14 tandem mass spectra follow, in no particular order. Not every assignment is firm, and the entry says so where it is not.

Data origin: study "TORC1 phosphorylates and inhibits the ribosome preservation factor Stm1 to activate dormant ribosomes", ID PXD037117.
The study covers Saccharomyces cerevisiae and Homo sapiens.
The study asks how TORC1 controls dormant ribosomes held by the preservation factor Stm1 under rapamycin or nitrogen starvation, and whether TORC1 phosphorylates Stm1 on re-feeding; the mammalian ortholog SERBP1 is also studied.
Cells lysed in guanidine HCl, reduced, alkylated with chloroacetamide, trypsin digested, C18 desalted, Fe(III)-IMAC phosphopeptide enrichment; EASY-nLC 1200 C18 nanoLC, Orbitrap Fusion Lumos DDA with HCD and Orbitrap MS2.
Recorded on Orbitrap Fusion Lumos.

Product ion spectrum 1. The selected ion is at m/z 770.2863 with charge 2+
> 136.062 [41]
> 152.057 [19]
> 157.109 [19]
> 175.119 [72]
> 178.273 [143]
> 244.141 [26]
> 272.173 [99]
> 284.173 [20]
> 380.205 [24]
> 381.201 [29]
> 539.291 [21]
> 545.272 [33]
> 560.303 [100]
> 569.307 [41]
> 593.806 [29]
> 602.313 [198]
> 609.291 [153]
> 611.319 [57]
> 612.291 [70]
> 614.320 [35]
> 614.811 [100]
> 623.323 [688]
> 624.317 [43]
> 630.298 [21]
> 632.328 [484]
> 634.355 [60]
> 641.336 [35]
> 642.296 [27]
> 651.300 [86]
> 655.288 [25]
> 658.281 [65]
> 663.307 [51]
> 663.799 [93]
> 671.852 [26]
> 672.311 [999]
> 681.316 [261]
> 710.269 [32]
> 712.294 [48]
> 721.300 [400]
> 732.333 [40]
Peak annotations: 175.12 y1; 732.33 y5; 658.28 y9²⁺; 157.11 y1-H2O; 244.14 y2-H3PO4; 381.20 y3-H3PO4; 634.36 y5-H3PO4; 609.29 y9-H3PO4²⁺; 380.21 b4-H3PO4; 710.27 b6-H3PO4; 721.30 parent-H3PO4²⁺
Candidate: GS[+79.9663]PRYS[+79.9663]PRHS[+79.9663]R - confident

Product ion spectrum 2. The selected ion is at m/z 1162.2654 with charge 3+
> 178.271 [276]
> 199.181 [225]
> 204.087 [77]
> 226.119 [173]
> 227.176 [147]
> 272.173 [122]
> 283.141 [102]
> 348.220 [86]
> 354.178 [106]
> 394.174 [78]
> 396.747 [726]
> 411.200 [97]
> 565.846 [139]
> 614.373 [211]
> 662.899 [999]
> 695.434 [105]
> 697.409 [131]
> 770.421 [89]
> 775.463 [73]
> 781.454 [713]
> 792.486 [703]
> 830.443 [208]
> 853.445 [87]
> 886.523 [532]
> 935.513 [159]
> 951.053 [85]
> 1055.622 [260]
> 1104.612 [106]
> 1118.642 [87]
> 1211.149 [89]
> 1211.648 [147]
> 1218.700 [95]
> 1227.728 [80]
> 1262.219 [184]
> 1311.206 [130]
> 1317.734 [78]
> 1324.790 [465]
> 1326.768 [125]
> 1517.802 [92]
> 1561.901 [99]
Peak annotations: no assignments
Candidate: no confident match

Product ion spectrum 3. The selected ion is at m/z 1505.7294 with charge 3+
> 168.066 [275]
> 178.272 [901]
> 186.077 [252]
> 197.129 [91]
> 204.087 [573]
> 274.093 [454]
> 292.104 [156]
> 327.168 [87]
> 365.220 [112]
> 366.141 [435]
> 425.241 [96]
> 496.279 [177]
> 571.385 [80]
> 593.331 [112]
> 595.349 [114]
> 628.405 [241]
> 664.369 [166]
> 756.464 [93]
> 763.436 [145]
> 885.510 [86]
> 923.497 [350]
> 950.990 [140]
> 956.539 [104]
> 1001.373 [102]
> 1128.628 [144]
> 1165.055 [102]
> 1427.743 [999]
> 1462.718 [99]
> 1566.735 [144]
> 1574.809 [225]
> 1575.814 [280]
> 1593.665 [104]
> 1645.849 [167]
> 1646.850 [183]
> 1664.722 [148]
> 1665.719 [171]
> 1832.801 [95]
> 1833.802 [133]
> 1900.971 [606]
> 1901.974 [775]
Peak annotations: no assignments
Candidate: unassigned

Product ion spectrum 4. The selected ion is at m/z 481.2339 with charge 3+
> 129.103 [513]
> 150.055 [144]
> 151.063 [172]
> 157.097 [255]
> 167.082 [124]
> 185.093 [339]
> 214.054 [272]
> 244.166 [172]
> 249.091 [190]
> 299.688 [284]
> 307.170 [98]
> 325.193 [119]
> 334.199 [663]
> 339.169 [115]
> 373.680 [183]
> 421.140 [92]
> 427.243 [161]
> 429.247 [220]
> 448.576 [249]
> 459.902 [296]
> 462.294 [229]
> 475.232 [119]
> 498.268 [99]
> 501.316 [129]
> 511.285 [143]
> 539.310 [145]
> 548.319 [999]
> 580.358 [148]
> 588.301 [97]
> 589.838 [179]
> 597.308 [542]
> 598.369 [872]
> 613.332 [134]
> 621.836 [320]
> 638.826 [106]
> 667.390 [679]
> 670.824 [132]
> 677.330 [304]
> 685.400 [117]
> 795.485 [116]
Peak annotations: 244.17 y2; 501.32 y4; 598.37 y5; 299.69 y5²⁺; 511.29 y8²⁺; 597.31 y10²⁺; 670.82 y11²⁺; 249.09 b2; 421.14 b4; 677.33 b6; 339.17 b6²⁺; 129.10 y1-H2O; 580.36 y5-H2O; 667.39 y6-H3PO4; 334.20 y6-H3PO4²⁺; 795.49 y7-H3PO4; 462.29 y8-H3PO4²⁺; 548.32 y10-H3PO4²⁺; 588.30 y10-H2O²⁺; 621.84 y11-H3PO4²⁺; 638.83 y11-CH4SO²⁺; 185.09 b2-CH4SO; 613.33 b6-CH4SO; 373.68 b7-H3PO4²⁺; 448.58 parent-H3PO4³⁺; 459.90 parent-CH4SO³⁺; 475.23 parent-H2O³⁺; 429.25 internal GDKK
Candidate: TM[+15.9949]GDKKS[+79.9663]PTRPK - confident

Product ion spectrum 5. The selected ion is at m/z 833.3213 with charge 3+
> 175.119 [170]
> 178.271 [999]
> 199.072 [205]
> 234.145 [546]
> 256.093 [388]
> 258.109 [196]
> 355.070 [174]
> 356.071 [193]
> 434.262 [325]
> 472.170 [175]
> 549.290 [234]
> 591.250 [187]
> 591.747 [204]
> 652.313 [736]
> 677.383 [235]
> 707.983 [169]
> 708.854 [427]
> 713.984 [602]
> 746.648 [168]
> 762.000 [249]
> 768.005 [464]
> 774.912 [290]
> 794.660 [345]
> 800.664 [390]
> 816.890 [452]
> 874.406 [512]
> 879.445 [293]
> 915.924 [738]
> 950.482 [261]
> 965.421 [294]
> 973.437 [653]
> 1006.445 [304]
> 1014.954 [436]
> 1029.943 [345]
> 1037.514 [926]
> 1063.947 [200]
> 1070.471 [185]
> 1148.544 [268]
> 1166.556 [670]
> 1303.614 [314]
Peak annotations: 234.15 y2; 434.26 y4; 549.29 y5; 677.38 y6; 879.45 y8; 950.48 y9; 1037.51 y10; 1166.56 y11; 1303.61 y12; 652.31 y12²⁺; 708.85 y13²⁺; 816.89 y15²⁺; 874.41 y16²⁺; 1148.54 y11-H2O; 915.92 y17-H3PO4²⁺; 973.44 y18-H3PO4²⁺; 1063.95 y19-H2O²⁺; 256.09 b3-H3PO4; 472.17 b5-H3PO4; 800.66 parent-H3PO4³⁺
Candidate: GS[+79.9663]ETDT[+79.9663]DSEIHESASDKDSLSK - likely; else GSET[+79.9663]DT[+79.9663]DSEIHESASDKDSLSK - unlikely
The peaks do not settle the modification site.

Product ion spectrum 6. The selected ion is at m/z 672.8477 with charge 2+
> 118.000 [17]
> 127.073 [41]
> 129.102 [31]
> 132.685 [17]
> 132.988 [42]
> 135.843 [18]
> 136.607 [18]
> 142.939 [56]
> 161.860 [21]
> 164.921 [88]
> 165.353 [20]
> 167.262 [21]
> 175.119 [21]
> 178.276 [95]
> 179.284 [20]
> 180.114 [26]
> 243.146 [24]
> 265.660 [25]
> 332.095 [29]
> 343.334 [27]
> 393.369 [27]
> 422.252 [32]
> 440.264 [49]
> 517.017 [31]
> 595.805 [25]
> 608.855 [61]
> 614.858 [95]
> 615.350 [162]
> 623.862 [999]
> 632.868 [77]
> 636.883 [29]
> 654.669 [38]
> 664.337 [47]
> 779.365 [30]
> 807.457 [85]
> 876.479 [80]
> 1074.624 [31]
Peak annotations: no assignments
Candidate: none found

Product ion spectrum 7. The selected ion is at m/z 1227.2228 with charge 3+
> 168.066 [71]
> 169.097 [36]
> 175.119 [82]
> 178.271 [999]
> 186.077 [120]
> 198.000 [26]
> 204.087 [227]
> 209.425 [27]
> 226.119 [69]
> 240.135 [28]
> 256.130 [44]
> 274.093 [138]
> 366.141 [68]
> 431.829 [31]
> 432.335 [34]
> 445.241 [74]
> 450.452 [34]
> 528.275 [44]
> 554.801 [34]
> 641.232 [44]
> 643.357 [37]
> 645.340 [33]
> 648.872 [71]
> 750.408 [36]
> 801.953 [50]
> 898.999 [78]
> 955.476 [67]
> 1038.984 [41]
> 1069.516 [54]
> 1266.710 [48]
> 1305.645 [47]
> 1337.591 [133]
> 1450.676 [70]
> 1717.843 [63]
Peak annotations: no assignments
Candidate: no reliable match

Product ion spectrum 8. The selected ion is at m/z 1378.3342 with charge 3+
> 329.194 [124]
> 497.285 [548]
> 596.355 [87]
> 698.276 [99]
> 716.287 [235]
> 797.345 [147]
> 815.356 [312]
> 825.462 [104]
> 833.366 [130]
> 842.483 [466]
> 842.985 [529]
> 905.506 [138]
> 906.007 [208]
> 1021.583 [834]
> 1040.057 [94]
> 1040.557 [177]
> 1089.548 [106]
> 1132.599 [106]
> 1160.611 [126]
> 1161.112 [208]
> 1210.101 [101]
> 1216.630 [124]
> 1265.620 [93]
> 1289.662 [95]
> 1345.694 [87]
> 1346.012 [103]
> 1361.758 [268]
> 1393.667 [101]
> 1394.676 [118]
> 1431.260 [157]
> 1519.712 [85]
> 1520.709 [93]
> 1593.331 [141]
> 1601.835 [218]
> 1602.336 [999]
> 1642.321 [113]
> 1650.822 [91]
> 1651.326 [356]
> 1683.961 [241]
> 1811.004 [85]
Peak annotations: no assignments
Candidate: unidentified

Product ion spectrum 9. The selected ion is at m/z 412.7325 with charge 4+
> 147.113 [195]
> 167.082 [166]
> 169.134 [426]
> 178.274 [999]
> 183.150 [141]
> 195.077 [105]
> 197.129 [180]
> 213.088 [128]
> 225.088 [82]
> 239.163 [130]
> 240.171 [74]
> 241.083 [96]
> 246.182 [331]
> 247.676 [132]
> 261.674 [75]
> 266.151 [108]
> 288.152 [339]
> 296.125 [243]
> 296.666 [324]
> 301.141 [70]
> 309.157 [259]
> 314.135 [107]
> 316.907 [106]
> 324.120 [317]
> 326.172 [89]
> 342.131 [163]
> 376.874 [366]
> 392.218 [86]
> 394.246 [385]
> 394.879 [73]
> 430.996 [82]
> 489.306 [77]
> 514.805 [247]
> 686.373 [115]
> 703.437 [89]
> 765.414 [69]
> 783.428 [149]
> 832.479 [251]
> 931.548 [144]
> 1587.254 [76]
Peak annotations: 147.11 y1; 246.18 y2; 489.31 y4; 703.44 y6; 832.48 y7; 931.55 y8; 514.81 y9²⁺; 240.17 b2-NH3; 261.67 b5-H3PO4²⁺
Candidate: KKS[+79.9663]PVPVETLKDVK - confident

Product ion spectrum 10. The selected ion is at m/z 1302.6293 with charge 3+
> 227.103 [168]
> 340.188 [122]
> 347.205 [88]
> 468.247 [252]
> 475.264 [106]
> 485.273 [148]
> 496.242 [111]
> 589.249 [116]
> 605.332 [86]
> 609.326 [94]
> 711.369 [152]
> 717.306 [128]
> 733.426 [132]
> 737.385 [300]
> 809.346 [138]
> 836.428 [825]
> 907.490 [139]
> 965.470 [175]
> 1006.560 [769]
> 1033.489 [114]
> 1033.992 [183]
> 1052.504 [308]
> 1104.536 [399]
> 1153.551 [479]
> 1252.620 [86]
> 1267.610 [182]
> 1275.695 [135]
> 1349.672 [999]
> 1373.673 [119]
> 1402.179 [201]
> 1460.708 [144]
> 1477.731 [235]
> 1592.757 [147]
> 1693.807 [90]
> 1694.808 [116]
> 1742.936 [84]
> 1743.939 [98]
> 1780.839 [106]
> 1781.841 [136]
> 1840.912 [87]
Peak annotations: 347.21 y3; 475.26 y4; 836.43 y7; 965.47 y8; 1052.50 y9; 1153.55 y10; 1252.62 y11; 1349.67 y12; 1477.73 y13; 1592.76 y14; 1693.81 y15; 1780.84 y16; 1033.49 y19²⁺; 809.35 b7; 1104.54 b10; 1373.67 b13; 1840.91 b17; 1460.71 y13-NH3; 485.27 b5-H3PO4; 711.37 b7-H3PO4; 907.49 b9-H3PO4; 1006.56 b10-H3PO4; 1275.70 b13-H3PO4; 1742.94 b17-H3PO4; 227.10 internal PE; 340.19 internal PEL; 468.25 internal PELQ; 496.24 internal PTAPE; 589.25 internal PSTSTD; 609.33 internal PTAPEL; 1033.99 y19²⁺ iso1; 1694.81 y15 iso1; 1743.94 b17-H3PO4 iso1; 1781.84 y16 iso1
Candidate: SSVKT[+79.9663]PEPVVPTAPELQPSTSTDQPVTSEPTYQATR - possible; else SS[+79.9663]VKTPEPVVPTAPELQPSTSTDQPVTSEPTYQATR - unlikely; else S[+79.9663]SVKTPEPVVPTAPELQPSTSTDQPVTSEPTYQATR - unlikely
The peaks do not settle the modification site.

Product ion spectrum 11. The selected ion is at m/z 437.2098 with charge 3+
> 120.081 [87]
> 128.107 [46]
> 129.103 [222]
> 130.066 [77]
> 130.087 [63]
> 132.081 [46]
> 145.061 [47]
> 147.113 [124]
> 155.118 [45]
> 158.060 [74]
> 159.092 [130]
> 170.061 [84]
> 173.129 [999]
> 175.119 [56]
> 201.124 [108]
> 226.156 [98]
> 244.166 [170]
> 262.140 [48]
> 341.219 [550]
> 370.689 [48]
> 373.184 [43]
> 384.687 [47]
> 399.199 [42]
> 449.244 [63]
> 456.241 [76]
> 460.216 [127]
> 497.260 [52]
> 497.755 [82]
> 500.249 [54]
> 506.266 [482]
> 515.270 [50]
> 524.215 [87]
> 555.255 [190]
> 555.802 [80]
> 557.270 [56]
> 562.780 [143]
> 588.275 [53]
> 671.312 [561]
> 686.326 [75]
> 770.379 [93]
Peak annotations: 147.11 y1; 244.17 y2; 341.22 y3; 555.26 y9²⁺; 201.12 b2; 129.10 y1-H2O; 130.09 y1-NH3; 226.16 y2-H2O; 449.24 y8-H3PO4²⁺; 506.27 y9-H3PO4²⁺; 555.80 y10-H3PO4²⁺; 770.38 b7-H2O; 173.13 a2
Candidate: TVNSTRET[+79.9663]PPK - possible; else TVNS[+79.9663]TRETPPK - unlikely; else TVNST[+79.9663]RETPPK - unlikely
The peaks do not settle the modification site.

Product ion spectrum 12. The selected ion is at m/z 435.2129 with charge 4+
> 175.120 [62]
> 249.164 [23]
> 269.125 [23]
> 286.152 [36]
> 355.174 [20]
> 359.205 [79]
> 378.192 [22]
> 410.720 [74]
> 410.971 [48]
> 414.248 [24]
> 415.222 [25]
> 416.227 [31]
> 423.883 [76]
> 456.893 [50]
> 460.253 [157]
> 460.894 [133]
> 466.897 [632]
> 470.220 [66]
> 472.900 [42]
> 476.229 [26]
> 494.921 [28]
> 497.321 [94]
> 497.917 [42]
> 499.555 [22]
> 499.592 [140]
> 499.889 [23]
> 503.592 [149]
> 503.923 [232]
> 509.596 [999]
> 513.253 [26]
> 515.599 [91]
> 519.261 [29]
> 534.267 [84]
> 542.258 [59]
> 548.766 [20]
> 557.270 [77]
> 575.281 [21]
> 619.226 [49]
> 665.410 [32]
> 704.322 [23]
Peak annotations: no assignments
Candidate: unidentified

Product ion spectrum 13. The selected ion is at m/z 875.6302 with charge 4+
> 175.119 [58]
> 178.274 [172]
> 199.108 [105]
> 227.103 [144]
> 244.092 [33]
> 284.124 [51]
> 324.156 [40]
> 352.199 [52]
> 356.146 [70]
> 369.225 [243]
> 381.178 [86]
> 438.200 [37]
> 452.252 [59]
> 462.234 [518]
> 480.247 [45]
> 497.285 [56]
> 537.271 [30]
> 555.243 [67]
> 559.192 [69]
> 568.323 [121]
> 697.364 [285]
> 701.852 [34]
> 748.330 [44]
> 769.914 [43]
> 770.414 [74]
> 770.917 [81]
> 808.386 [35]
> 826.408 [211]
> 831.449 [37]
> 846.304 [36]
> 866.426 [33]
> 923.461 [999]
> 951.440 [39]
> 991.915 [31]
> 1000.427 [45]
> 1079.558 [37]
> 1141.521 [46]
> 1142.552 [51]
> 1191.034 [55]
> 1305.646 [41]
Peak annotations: no assignments
Candidate: none found

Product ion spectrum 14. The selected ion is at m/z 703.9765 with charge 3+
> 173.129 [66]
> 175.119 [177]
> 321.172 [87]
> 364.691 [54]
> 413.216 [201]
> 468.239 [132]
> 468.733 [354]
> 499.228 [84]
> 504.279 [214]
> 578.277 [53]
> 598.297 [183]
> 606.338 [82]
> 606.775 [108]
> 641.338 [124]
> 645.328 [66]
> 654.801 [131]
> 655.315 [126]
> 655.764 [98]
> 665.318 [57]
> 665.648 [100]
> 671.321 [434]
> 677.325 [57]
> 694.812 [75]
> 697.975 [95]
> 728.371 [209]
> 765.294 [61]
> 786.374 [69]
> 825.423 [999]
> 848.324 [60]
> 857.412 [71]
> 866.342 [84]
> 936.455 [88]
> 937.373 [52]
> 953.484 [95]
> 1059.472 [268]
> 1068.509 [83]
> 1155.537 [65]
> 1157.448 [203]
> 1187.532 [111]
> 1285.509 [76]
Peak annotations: 175.12 y1; 504.28 y4; 641.34 y5; 321.17 y5²⁺; 728.37 y6; 364.69 y6²⁺; 825.42 y7; 413.22 y7²⁺; 953.48 y8; 1068.51 y9; 1155.54 y10; 578.28 y10²⁺; 1157.45 b11; 1285.51 b12; 936.46 y8-NH3; 468.24 y8-H2O²⁺; 468.73 y8-NH3²⁺; 655.32 y12-H2O²⁺; 499.23 b5-H3PO4; 598.30 b6-H3PO4; 765.29 b7-H2O; 786.37 b8-H3PO4; 866.34 b8-H2O; 857.41 b9-H3PO4; 937.37 b9-H2O; 1059.47 b11-H3PO4; 1187.53 b12-H3PO4; 671.32 parent-H3PO4³⁺; 697.98 parent-H2O³⁺
Candidate: SGRES[+79.9663]VSTASDQPSHSLER - possible; else S[+79.9663]GRESVSTASDQPSHSLER - unlikely
The peaks do not settle the modification site.